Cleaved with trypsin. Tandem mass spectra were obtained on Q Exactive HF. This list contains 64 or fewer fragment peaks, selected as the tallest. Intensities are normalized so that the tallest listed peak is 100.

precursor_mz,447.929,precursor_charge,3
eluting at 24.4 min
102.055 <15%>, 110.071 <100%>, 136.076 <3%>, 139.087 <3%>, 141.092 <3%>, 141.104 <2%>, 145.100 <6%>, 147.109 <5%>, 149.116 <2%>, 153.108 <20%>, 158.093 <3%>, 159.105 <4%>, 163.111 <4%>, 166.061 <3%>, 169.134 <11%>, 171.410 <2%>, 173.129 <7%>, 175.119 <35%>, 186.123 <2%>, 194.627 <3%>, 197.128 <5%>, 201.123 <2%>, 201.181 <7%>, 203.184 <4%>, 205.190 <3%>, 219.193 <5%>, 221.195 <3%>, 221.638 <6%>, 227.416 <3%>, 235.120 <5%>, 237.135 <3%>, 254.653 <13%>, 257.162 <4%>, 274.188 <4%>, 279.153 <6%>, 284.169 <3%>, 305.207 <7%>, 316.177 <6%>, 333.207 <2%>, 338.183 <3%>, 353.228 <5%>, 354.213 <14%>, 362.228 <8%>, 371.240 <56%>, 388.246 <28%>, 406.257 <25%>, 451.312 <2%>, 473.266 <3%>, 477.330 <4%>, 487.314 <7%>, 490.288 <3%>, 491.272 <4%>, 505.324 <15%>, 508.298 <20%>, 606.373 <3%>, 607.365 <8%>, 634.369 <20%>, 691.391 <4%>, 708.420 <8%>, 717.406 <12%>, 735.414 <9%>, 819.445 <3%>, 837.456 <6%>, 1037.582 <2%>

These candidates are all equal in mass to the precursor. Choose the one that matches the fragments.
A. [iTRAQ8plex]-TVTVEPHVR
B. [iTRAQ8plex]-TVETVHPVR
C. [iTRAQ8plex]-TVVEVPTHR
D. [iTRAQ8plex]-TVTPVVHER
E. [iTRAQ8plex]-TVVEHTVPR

Answer: B
Matches among the b and y ions: 8 for A, 13 for B, 4 for C, 5 for D and 6 for E.

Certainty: 99%
Fragment ions:
| m/z | ion |
|---|---|
| 102.06 | Imm-E |
| 110.07 | Imm-H |
| 158.09 | y1-NH3+ |
| 169.13 | internal PV-CO |
| 173.13 | internal TV-CO |
| 175.12 | y1+ |
| 186.12 | y3++ |
| 197.13 | internal PV |
| 201.12 | internal TV |
| 235.12 | internal HP |
| 237.14 | internal VH |
| 254.65 | y4++ |
| 257.16 | y2-NH3+ |
| 274.19 | y2+ |
| 338.18 | internal TVH |
| 353.23 | y3-H2O+ |
| 354.21 | y3-NH3+ |
| 371.24 | y3+ |
| 406.26 | b1+ |
| 477.33 | a2+ |
| 487.31 | b2-H2O+ |
| 490.29 | y4-H2O+ |
| 491.27 | y4-NH3+ |
| 505.32 | b2+ |
| 508.30 | y4+ |
| 606.37 | a3+ |
| 607.37 | y5+ |
| 634.37 | b3+ |
| 691.39 | y6-NH3+ |
| 708.42 | y6+ |
| 717.41 | b4-H2O+ |
| 735.41 | b4+ |
| 819.45 | y7-H2O+ |
| 837.46 | y7+ |